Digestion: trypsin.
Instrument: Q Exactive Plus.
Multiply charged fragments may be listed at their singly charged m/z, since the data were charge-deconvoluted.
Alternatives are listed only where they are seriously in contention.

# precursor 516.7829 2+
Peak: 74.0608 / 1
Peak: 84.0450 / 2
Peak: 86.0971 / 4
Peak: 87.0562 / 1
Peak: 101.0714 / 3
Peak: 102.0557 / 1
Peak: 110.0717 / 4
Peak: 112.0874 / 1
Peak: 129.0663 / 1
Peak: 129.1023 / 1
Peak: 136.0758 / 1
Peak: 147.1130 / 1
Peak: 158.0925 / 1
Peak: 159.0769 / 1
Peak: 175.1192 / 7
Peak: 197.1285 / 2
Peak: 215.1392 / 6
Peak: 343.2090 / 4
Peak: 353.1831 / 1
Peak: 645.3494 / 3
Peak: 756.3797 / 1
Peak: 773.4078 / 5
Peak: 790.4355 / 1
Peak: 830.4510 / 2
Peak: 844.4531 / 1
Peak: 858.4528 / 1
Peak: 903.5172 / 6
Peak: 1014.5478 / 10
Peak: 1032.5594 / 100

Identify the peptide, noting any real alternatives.
#1 EIQYRPAR [0.99]

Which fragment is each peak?
1032.5594 -> p; 175.1192 -> y_1; 903.5172 -> y_7; 215.1392 -> a_2; 773.4078 -> y_6-17; 86.0971 -> immonium L/I; 343.2090 -> y_3; 645.3494 -> y_5-17; 101.0714 -> immonium Q; 84.0450 -> immonium E-18; 830.4510 -> a_7; 858.4528 -> b_7; 790.4355 -> y_6; 136.0758 -> immonium Y; 112.0874 -> immonium R-17; 353.1831 -> b_3-18; 102.0557 -> a_1; 158.0925 -> y_1-17

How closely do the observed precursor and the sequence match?
The mass error is 0.0 ppm, as the calculated m/z is 516.7829.

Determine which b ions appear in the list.
b7.